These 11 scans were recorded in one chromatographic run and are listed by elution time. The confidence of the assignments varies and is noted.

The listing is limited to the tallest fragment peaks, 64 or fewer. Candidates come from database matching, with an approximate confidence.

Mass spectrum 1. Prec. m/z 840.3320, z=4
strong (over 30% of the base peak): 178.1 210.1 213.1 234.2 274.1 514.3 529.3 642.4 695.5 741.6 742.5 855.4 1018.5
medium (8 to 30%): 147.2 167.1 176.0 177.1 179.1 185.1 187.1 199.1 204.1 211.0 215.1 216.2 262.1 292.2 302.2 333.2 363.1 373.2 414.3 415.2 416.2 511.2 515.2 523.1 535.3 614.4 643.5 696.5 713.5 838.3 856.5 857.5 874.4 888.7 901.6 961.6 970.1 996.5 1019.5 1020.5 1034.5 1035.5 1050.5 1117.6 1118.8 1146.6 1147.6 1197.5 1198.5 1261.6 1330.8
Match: KVDADLVC(cam)PDFC(cam)C(cam)GHC(cam)YN(deam)QYC(cam)C(cam)SDVSK
Estimated confidence: 60%
Competing matches: KVDADLVC(cam)PDFC(cam)C(cam)GHC(cam)YNQ(deam)YC(cam)C(cam)SDVSK (confidence 30%)
These differ only in where the modification sits.
Observed mass: 3357.299 Da
Labelled peaks (best match):
147.2  y1 +K
234.2  y2 +S
333.2  y3 +V
535.3  y5 +SD
695.5  y6 +C(cam)
855.4  y7 +C(cam)
1018.5  y8 +Y
1146.6  y9 +Q
1261.6  y10 +N(deam)
970.1  y15^2
414.3  b4
529.3  b5 +D
642.4  b6 +L
741.6  b7 +V
901.6  b8 +C(cam)
838.3  y7-NH3
614.4  a6
713.5  a7
643.5  b6 M+1
696.5  y6 M+1
742.5  b7 M+1
856.5  y7 M+1
1019.5  y8 M+1
1147.6  y9 M+1

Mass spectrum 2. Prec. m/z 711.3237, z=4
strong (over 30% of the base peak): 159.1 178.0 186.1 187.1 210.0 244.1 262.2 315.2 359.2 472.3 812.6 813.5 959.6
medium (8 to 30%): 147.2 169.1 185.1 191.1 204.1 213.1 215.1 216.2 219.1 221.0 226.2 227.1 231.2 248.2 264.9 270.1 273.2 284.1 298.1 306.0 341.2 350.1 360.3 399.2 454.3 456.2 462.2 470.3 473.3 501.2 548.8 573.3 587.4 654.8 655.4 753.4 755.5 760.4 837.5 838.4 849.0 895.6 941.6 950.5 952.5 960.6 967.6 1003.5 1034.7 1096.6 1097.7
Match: ADQFANEWGQSGKDPN(deam)HFGPADLPDK
Estimated confidence: 50%
Competing matches: ADQFAN(deam)EWGQSGKDPNHFGPADLPDK (confidence 30%); ADQFANEWGQ(deam)SGKDPNHFGPADLPDK (confidence 10%)
These differ only in where the modification sits.
Observed mass: 2841.266 Da
Labelled peaks (best match):
147.2  y1 +K
262.2  y2 +D
359.2  y3 +P
472.3  y4 +L
587.4  y5 +D
755.5  y7 +PA
812.6  y8 +G
959.6  y9 +F
1096.6  y10 +H
548.8  y10^2
187.1  b2 +AD
315.2  b3 +Q
462.2  b4 +F
341.2  y3-H2O
454.3  y4-H2O
169.1  b2-H2O
298.1  b3-NH3
159.1  imm(W)
360.3  y3 M+1
473.3  y4 M+1
813.5  y8 M+1
960.6  y9 M+1
1097.7  y10 M+1

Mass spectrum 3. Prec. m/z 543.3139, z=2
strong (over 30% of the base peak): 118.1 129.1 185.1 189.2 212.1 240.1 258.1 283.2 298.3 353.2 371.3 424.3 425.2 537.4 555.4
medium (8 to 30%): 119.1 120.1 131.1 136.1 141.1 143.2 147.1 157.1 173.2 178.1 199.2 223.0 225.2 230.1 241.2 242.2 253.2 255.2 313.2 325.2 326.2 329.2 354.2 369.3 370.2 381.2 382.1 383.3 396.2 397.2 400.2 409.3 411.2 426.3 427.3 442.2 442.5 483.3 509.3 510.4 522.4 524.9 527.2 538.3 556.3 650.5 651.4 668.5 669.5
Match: EQLALIAGTAV
Estimated confidence: 99%
Modifications: none; Observed mass: 1084.613 Da
Labelled peaks:
118.1  y1 +V
189.2  y2 +A
258.1  b2 +EQ
371.3  b3 +L
442.2  b4 +A
555.4  b5 +L
668.5  b6 +I
329.2  y4-H2O
240.1  b2-H2O
353.2  b3-H2O
424.3  b4-H2O
537.4  b5-H2O
425.2  b4-H2O M+1
556.3  b5 M+1
669.5  b6 M+1

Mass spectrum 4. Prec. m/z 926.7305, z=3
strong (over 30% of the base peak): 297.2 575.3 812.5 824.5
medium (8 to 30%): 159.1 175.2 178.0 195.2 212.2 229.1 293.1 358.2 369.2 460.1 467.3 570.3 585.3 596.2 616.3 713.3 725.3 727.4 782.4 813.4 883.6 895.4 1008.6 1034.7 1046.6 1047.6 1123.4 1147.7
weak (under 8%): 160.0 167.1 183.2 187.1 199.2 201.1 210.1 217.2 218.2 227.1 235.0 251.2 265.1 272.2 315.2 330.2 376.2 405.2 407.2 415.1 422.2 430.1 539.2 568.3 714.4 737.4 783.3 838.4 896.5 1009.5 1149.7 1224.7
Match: none found
Observed mass: 2777.170 Da

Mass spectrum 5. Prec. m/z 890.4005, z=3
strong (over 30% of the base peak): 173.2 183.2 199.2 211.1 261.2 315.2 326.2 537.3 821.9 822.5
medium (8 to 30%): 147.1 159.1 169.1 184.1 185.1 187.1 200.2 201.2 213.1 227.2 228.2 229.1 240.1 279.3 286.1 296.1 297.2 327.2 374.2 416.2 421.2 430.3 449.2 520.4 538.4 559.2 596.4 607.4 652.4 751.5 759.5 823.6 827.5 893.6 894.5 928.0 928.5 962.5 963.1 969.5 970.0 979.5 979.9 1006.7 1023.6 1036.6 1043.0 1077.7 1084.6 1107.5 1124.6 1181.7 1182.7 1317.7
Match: LLNNWD(cam)VC(cam)ADMVGTFTDTEDPAK
Estimated confidence: 15%
Competing matches: LLNNWDVC(cam)ADM(cam)VGTFTDTEDPAK (confidence 10%); LLNNWDVC(cam)AD(cam)MVGTFTDTEDPAK (confidence 5%); (cam)-LLNNWDVC(cam)ADMVGTFTDTEDPAK (confidence 5%); other (confidence 65%)
These differ only in where the modification sits.
Observed mass: 2668.180 Da
Labelled peaks (best match):
147.1  y1 +K
315.2  y3 +PA
430.3  y4 +D
559.2  y5 +E
1023.6  y9
1124.6  y10 +T
1181.7  y11 +G
227.2  b2 +LL
201.2  y2-NH3
1107.5  y10-NH3
199.2  a2
159.1  imm(W)

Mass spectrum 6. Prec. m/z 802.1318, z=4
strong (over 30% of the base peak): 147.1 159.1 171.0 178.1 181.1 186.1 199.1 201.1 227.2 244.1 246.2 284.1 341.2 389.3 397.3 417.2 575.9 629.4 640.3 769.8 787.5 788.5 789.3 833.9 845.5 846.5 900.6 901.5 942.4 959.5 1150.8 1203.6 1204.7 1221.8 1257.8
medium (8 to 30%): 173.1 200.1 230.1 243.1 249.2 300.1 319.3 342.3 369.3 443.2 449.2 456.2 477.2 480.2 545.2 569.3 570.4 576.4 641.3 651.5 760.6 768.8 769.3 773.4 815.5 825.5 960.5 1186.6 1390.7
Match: MADAAATAGAAGSGTRSGSKQSTNPADNYHLAR
Estimated confidence: 10%
Competing matches: YGGFM(ox)KKMDELYPLEVEEE(cam)ANGGEVLGK (confidence 10%); YGGFMKKM(ox)DELYPLE(cam)VEEEANGGEVLGK (confidence 5%); YGGFMKKM(ox)DELYPLEVE(cam)EEANGGEVLGK (confidence 5%); other (confidence 70%)
Observed mass: 3204.498 Da
Labelled peaks (best match):
246.2  y2 +AR
773.4  y6
768.8  y22^3
389.3  b4
760.6  b9
341.2  y3-H2O
300.1  b3-H2O
1186.6  b15-H2O
480.2  y8^2 or b12^2
959.5  y8 or b12

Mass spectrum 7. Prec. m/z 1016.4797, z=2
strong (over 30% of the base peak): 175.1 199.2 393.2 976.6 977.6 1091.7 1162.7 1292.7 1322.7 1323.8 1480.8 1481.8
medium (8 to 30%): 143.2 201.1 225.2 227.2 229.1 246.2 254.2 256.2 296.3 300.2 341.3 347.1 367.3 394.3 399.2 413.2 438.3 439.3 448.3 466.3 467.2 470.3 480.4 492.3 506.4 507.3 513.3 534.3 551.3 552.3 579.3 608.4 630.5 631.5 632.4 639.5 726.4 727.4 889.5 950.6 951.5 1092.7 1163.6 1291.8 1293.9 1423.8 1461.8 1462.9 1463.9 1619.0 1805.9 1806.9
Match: LLN(-nh3)LDGTC(cam)ADSYSFVFAR
Estimated confidence: 45%
Competing matches: other (confidence 55%)
Observed mass: 2030.945 Da
Labelled peaks:
175.1  y1 +R
246.2  y2 +A
393.2  y3 +F
492.3  y4 +V
639.5  y5 +F
726.4  y6 +S
889.5  y7 +Y
976.6  y8 +S
1091.7  y9 +D
1162.7  y10 +A
1322.7  y11 +C(cam)
1423.8  y12 +T
1480.8  y13 +G
1805.9  y16 +N(-nh3)LD
227.2  b2 +LL
552.3  b5 +N(-nh3)LD
1462.9  y13-H2O
199.2  a2
296.3  a3
394.3  y3 M+1
727.4  y6 M+1
977.6  y8 M+1
1092.7  y9 M+1
1163.6  y10 M+1
1323.8  y11 M+1
1463.9  y13-H2O M+1
1481.8  y13 M+1
1806.9  y16 M+1

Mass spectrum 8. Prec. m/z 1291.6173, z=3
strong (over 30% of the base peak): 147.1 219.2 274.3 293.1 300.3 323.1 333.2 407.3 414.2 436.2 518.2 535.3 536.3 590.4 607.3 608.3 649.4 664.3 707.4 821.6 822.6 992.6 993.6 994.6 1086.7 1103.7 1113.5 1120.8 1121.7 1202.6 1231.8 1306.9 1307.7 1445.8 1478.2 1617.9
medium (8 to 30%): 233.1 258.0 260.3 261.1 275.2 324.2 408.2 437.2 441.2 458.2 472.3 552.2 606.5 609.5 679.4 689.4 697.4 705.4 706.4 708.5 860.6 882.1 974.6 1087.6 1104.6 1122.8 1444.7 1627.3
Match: ATPPQIVNGDQYC(cam)GDYELFVEAVE(cam)QNTLQEFLK
Estimated confidence: 25%
Competing matches: ATPPQIVNGDQYC(cam)GDYE(cam)LFVEAVEQNTLQEFLK (confidence 5%); other (confidence 70%)
These differ only in where the modification sits.
Observed mass: 3871.830 Da
Labelled peaks (best match):
147.1  y1 +K
260.3  y2 +L
407.3  y3 +F
536.3  y4 +E
664.3  y5 +Q
992.6  y8 +NTL
1120.8  y9 +Q
1306.9  y10 +E(cam)
608.3  b6
707.4  b7 +V
821.6  b8 +N
993.6  b10 +GD
1444.7  b13 +QYC(cam)
590.4  b6-H2O
689.4  b7-H2O
679.4  a7
860.6  b9-H2O or y7-H2O
609.5  b6 M+1
994.6  b10 M+1
1307.7  y10 M+1

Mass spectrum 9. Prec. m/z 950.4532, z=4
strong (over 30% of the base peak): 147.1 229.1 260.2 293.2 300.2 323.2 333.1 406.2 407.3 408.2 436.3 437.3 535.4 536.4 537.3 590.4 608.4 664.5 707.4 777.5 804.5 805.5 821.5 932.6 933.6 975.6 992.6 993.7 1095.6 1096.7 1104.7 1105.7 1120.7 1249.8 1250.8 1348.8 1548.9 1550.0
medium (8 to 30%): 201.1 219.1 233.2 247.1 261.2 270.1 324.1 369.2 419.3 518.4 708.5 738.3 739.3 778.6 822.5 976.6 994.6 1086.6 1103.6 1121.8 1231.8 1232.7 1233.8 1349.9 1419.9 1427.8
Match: no confident match
Observed mass: 3797.784 Da

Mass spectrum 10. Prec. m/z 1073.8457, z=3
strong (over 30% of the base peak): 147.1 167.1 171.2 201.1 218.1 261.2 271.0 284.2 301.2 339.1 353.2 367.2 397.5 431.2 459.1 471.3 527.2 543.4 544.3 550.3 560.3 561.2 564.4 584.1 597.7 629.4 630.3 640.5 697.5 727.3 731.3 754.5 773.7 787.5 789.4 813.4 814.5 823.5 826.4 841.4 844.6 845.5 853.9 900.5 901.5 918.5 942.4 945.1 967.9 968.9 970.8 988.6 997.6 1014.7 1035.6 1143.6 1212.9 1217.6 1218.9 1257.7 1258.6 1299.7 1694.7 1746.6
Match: KDPEGLFLQDNIVAEFSVDENGH(cam)MSATAK
Estimated confidence: 20%
Competing matches: KDPEGLFLQDNIVAEFSVDENGHM(cam)SATAK (confidence 10%); other (confidence 70%)
These differ only in where the modification sits.
Observed mass: 3218.515 Da
Labelled peaks (best match):
147.1  y1 +K
218.1  y2 +A
1217.6  y11
171.2  b3^2 +KDP
527.2  b5 +EG
640.5  b6 +L
787.5  b7 +F
900.5  b8 +L
1143.6  b10 +QD
1257.7  b11 +N
629.4  b11^2
967.9  b26^3
1258.6  b11 M+1

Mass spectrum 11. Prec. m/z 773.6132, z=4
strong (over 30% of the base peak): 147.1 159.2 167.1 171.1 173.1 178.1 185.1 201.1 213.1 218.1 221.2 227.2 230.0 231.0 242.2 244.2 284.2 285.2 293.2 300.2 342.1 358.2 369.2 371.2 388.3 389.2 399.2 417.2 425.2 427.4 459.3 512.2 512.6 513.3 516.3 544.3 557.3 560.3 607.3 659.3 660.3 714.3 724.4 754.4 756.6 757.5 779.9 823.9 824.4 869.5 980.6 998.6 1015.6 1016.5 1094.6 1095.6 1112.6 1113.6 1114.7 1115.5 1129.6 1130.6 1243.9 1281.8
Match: DPEGLFLQDNIVAEFSVDENGH(cam)MSATAK
Estimated confidence: 20%
Competing matches: DPEGLFLQDNIVAEFSVDENGHM(cam)SATAK (confidence 5%); DPEGLFLQDNIVAE(cam)FSVDENGHMSATAK (confidence 5%); other (confidence 70%)
These differ only in where the modification sits.
Observed mass: 3090.424 Da
Labelled peaks (best match):
147.1  y1 +K
218.1  y2 +A
213.1  b2 +DP
342.1  b3 +E
399.2  b4 +G
512.2  b5 +L
659.3  b6 +F
1015.6  b9 +LQD
754.4  b7-H2O
185.1  a2

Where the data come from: Digested with trypsin. Fragmentation technique: HCD. Fragment tolerance: 0.5 m/z.